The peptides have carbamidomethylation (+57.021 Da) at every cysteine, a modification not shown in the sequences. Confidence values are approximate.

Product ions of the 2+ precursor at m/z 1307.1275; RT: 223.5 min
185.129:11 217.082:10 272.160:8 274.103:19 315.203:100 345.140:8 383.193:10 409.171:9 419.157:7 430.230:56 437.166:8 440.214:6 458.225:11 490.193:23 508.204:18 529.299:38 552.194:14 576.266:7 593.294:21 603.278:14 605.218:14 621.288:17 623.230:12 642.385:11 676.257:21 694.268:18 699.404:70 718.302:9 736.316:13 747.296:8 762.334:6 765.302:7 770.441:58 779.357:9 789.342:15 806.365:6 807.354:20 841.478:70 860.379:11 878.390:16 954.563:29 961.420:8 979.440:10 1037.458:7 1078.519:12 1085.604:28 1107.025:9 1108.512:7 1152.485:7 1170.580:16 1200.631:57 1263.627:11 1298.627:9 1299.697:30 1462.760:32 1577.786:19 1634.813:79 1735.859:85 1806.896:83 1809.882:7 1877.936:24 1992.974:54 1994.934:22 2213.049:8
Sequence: AISEGYN(deam)AATGDYVDMLAAGIVDPAK - 0.99
Mods: deamidation on N7
Elemental formula: C114H177N27O41S
Theoretical neutral mass: 2612.2316 Da
Explained intensity: 82%
Cleavages seen: 22 of 25
Residues whose order the peaks leave open: A1-I2, P24-K26
What each peak is:
y_3	315.203
y_4	430.230
y_5	529.299
y_6	642.385
y_7	699.404
y_8	770.441
y_9	841.478
y_10	954.563
y_11	1085.604
y_12	1200.631
y_13	1299.697
y_14	1462.760
y_15	1577.786
y_16	1634.813
y_17	1735.859
y_18	1806.896
y_19	1877.936
y_20	1992.974
y_21++	1078.519
y_22	2213.049
y_22++	1107.025
b_2	185.129
b_3	272.160
b_5	458.225
b_6	621.288
b_7	736.316
b_8	807.354
b_9	878.390
b_10	979.440
b_4-H2O	383.193
b_5-H2O	440.214
b_6-H2O	603.278
b_7-H2O	718.302
b_8-H2O	789.342
b_9-H2O	860.379
b_10-H2O	961.420
a_6	593.294
a_8	779.357
int SE	217.082
int SEG	274.103
int ATGD	345.140
int SEGY	437.166

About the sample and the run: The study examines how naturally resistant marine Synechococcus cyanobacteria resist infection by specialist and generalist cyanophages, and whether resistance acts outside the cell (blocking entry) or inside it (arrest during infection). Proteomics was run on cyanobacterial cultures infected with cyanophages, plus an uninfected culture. The sample: organism: Synechococcus; treatment: cyanophage infection. Protease: trypsin. MS/MS on Q Exactive, fragmentation by HCD.